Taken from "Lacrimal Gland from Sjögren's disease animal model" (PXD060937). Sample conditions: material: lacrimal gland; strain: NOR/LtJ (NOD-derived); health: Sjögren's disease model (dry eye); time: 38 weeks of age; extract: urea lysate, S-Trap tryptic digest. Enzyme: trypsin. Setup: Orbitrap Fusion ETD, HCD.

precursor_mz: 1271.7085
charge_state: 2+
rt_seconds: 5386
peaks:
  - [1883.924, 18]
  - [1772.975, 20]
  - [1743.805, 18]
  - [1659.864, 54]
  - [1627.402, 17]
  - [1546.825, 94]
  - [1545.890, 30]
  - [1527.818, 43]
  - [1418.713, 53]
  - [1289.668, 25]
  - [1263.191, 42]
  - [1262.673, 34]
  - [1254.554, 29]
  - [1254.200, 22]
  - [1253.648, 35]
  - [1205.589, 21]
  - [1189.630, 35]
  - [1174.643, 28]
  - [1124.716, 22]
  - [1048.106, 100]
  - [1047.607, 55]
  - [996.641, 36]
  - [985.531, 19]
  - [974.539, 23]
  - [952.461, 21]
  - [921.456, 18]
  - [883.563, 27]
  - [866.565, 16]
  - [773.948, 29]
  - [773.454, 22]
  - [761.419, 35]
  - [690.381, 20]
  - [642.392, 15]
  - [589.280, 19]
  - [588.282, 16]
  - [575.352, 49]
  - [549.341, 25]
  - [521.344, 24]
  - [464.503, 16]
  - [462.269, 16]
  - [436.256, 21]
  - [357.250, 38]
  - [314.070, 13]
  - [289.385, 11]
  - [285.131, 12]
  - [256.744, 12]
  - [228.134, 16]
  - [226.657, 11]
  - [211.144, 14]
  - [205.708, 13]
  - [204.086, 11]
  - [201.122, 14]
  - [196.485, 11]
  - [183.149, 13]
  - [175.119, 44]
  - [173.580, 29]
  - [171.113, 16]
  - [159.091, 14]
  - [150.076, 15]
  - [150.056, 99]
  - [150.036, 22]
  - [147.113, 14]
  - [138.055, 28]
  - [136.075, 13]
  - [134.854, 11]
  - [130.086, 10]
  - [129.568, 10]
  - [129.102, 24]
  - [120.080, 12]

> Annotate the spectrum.
175.119 = y1 +R; 462.269 = y4 +SSL; 575.352 = y5 +L; 690.381 = y6 +D; 761.419 = y7 +A; 974.539 = y9 +NV; 1174.643 = y11 +SL; 1289.668 = y12 +D; 1418.713 = y13 +E; 1659.864 = y15 +LQ; 883.563 = b8; 996.641 = b9 +L; 1124.716 = b10 +Q; 1263.191 = p-17^2

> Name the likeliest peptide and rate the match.
KIISLSQLLQEDSLNVADLSSLR
Certainty: 0.99
Next best: none

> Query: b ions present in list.
b8, b9 and b10.

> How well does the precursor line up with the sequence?
A theoretical m/z of 1271.7080 puts the error at +0.4 ppm.

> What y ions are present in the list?
y1, y4, y5, y6, y7, y9, y11, y12, y13 and y15.

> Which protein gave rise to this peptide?
Proteasome activator complex subunit 2 (Psme2, P97372), residues 39 to 61.